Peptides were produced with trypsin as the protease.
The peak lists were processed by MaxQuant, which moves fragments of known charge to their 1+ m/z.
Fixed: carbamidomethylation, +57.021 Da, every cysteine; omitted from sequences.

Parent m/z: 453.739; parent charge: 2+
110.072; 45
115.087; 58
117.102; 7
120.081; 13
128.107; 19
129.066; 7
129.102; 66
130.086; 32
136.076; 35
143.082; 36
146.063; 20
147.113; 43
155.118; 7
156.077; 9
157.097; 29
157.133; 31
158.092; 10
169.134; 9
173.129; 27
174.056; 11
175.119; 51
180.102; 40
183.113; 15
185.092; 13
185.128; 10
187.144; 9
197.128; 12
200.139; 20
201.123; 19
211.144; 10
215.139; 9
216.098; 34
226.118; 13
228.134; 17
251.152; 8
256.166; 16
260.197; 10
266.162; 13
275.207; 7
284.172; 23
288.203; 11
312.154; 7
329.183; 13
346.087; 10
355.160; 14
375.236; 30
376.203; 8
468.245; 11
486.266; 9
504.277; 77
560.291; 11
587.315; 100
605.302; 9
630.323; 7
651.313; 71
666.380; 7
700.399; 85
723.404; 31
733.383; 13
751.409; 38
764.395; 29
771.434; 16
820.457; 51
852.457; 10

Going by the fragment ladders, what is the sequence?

The neutral mass calculated from the precursor m/z 453.739 and charge 2+ is 905.463 Da.

y series, C-terminal end first, starting from the mass of water plus a proton (19.018):
y1 175.119: +156.101 = R
y2 288.203: +113.084 = L/I
y3 375.236: +87.033 = S
y4 504.277: +129.041 = E
y5 651.313: +147.036 = M(+15.99)
y6 764.395: +113.082 = L/I
Mass difference, last y ion to MH+: 142.08 = perhaps A + A

The b series is read from the N-terminus and starts from a proton (1.007):
b2 143.082: +142.075 = perhaps A + A
b3 256.166: +113.084 = L/I

Putting the steps together: [gap 142.075]LM[Oxidation]ESLR. This is not a full sequence. I and L are not distinguished.

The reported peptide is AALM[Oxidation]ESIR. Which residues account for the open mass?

Gap 142.075 -> AA (142.074)
The peptide's calculated mass is 905.464 Da.

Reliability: 99%
Ion assignments: 175.119 = y1, 288.203 = y2, 375.236 = y3, 504.277 = y4, 651.313 = y5, 764.395 = y6, 143.082 = b2, 256.166 = b3, 158.092 = y1-NH3, 486.266 = y4-H2O, 587.315 = y5-CH4SO, 700.399 = y6-CH4SO, 771.434 = y7-CH4SO, 468.245 = b5-CH4SO, 115.087 = a2